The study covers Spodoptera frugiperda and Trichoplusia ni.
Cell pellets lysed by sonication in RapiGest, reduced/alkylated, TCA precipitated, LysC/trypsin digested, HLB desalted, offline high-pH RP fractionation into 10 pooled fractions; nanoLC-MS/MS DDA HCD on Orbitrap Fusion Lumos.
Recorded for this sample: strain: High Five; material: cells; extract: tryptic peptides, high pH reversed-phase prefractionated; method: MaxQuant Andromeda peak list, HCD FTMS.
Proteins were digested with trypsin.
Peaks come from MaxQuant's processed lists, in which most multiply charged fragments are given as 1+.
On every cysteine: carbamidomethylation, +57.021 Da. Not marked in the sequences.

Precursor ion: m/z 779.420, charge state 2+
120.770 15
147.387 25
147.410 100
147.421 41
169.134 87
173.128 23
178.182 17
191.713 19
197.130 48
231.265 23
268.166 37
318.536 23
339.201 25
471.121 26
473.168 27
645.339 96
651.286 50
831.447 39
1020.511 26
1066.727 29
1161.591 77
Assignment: TVPVAASTSVPAQAMK
Est. probability: 0.60
Alternative assignments: other 0.40
Precursor neutral mass: 1556.825 Da
What each peak is: 645.339 y6, 831.447 y8, 1161.591 y12, 173.128 a2, 268.166 int(PVA), 339.201 int(PVAA)